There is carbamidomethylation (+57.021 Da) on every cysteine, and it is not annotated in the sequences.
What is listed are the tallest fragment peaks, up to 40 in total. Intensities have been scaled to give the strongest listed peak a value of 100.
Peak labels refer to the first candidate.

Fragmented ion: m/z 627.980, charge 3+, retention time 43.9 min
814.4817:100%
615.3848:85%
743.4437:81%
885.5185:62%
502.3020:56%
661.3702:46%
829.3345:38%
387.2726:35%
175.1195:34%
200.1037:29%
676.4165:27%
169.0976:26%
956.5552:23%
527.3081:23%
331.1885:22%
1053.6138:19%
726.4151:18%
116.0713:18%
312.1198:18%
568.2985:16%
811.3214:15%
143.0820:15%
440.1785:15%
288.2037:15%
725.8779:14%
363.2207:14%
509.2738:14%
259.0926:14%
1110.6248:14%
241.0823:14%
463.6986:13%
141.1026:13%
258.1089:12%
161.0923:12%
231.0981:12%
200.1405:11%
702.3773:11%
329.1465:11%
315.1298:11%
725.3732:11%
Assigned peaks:
175.1195	y1
288.2037	y2
387.2726	y3
502.3020	y4
615.3848	y5
743.4437	y6
814.4817	y7
885.5185	y8
956.5552	y9
1053.6138	y10
527.3081	y10^2+
1110.6248	y11
259.0926	b2
829.3345	b8
726.4151	y6-NH3
363.2207	y6-H2O^2+
241.0823	b2-H2O
312.1198	b3-H2O
440.1785	b4-H2O
811.3214	b8-H2O
231.0981	a2
141.1026	internal-PA-CO
143.0820	internal-AA
169.0976	internal-PA
200.1037	internal-AQ
258.1089	internal-QE
315.1298	internal-GQE
329.1465	internal-EAQ
Best hit: EEAQGQEGPAAAQLDVLR [99%]
Mods: none
Monoisotopic mass: 1880.9228 Da
Protein: Guanine nucleotide exchange factor for Rab-3A (RAB3IL1, Q8TBN0)
Neutral mass: 1880.918 Da

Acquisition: The sample originates from Homo sapiens. Fragmentation by HCD.